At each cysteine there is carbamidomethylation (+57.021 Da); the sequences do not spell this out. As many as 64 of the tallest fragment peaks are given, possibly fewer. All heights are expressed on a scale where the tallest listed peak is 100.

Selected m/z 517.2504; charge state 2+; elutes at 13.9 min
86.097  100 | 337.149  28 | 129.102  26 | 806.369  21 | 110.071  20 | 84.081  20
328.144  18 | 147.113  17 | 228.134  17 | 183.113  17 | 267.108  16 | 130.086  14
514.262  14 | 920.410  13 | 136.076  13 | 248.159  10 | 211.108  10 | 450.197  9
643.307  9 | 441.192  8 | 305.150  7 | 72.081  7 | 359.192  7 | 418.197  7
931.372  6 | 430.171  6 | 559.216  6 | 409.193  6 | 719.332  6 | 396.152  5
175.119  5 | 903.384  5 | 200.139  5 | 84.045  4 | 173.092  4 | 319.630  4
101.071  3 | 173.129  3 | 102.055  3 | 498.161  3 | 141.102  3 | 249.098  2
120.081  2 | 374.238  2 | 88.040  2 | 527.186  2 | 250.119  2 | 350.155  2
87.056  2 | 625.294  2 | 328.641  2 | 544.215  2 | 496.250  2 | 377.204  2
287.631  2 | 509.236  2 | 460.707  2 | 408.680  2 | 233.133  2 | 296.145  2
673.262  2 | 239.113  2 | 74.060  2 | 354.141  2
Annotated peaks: {"147.113": "y1 +K", "248.159": "y2 +T", "377.204": "y3 +E", "514.262": "y4 +H", "643.307": "y5 +E", "806.369": "y6 +Y", "920.410": "y7 +N", "460.707": "y7++", "228.134": "b2 +LN", "129.102": "y1-H2O", "130.086": "y1-NH3", "359.192": "y3-H2O", "496.250": "y4-H2O", "625.294": "y5-H2O", "903.384": "y7-NH3", "211.108": "b2-NH3", "200.139": "a2", "239.113": "EH-CO internal", "249.098": "EH-H2O internal", "267.108": "EH internal", "396.152": "EHE internal", "430.171": "YEH internal", "544.215": "NYEH internal", "559.216": "YEHE internal", "74.060": "imm T", "84.045": "imm E-H2O", "84.081": "imm K-NH3", "86.097": "imm L/I", "87.056": "imm N", "102.055": "imm E", "110.071": "imm H", "136.076": "imm Y"}
Best candidate: LNYEHETK 0.99
Molecular formula: C45H68N12O16 | Calculated mass: 1032.4876 Da | Error: -1.3 ppm | Measured neutral mass: 1032.486 Da | Order not fixed by the main ion series: none

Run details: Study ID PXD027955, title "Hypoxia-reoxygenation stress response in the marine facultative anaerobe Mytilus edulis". Species of origin: Mytilus edulis. Recorded for this sample: material: digestive gland mitochondria; extract: phosphoprotein enrichment; treatment: normoxic control. Peptides were generated by digestion with trypsin. Acquired on Q Exactive.